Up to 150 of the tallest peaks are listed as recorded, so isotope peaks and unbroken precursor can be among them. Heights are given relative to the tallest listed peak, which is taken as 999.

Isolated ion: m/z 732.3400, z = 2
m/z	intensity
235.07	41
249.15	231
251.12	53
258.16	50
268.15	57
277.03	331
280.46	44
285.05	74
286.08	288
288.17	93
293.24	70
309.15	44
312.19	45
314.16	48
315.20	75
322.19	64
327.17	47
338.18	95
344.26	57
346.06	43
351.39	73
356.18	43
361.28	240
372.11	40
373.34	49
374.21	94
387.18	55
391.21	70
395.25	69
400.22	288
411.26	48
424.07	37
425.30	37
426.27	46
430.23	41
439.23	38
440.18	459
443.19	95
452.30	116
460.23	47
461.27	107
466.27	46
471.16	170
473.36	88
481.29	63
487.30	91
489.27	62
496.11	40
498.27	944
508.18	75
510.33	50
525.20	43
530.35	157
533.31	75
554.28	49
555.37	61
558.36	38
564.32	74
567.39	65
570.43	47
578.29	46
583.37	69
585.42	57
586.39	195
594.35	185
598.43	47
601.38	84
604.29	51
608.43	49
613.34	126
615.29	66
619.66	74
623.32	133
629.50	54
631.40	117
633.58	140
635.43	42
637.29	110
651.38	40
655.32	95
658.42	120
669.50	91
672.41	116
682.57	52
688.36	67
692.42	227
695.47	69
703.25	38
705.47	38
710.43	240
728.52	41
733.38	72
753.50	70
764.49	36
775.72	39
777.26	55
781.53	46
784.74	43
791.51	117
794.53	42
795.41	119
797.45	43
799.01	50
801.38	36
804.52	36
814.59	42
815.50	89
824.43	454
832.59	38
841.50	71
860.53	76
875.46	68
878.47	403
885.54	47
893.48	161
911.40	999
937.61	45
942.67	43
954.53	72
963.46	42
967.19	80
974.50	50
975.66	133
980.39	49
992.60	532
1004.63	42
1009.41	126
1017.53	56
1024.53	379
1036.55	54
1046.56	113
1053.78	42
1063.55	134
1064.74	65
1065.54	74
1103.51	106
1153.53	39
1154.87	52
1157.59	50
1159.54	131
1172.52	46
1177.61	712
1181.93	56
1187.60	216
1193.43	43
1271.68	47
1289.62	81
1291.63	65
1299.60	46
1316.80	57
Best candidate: FEYLSNPDHWR
Certainty: 0.99
Not ruled out: none close
Monoisotopic mass: 1462.6630 Da | Explained intensity: 32% | Bonds covered: 9 of 10 | Order not fixed by the main ion series: F1-E2
Fragment ions: 249.15 a2, 277.03 b2, 361.28 y2, 440.18 b3, 481.29 y3-NH3, 498.27 y3, 594.35 y9^2, 613.34 y4, 710.43 y5, 824.43 y6, 911.40 y7, 1024.53 y8, 1103.51 b9, 1187.60 y9, 1271.68 b10-H2O, 1289.62 b10, 1299.60 y10-NH3

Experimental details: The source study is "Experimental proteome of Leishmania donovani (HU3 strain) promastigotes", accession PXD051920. The analysed material came from Leishmania donovani. The sample: strain: HU3; material: promastigote cells; time: mid-logarithmic growth phase; medium: RPMI with 10% fetal bovine serum and hemin. The sample was digested using trypsin. Instrument of acquisition: LTQ Orbitrap Velos. The fragment scans are low resolution (about ±0.5 m/z).